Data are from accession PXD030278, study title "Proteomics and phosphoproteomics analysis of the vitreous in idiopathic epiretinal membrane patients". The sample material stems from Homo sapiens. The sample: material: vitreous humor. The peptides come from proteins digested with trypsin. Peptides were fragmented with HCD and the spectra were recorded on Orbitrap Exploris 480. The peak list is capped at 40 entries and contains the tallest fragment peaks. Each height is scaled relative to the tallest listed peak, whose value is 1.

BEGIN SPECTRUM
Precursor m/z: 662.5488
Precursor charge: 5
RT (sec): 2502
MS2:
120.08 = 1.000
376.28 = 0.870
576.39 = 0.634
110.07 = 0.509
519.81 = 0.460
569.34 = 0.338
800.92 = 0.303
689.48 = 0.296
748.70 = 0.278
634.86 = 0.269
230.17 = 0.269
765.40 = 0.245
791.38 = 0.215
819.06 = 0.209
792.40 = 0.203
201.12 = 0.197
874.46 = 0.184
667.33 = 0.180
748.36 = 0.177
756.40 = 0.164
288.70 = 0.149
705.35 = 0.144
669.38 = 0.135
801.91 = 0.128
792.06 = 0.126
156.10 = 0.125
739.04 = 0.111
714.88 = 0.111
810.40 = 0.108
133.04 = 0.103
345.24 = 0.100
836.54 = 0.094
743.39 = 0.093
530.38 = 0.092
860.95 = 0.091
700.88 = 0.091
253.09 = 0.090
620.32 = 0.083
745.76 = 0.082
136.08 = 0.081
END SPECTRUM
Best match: [TMT6plex]-LVRPEVDVMC[Carbamidomethyl]TAFHDNEETFLK[Lactyl]K[TMT6plex]
Posterior probability: 75%
Fragment matches: Imm-H = 110.07; Imm-F = 120.08; Imm-C(cam) = 133.04; tag ion = 230.17; internal HD = 253.09; y2(2+) = 288.70; y3(2+) = 345.24; y1 = 376.28; b7(2+) = 519.81; b8(2+) = 569.34; y2 = 576.39; b9(2+) = 634.86; b15(3+) = 667.33; y3 = 689.48; b16(3+) = 705.35; b10(2+) = 714.88; b17(3+) = 748.36; b17(3+) 13C = 748.70; b11-H2O(2+) = 756.40; b11(2+) = 765.40; b18(3+) = 791.38; b12-NH3(2+) = 792.40; b12(2+) = 800.92; y4 = 836.54; b13(2+) = 874.46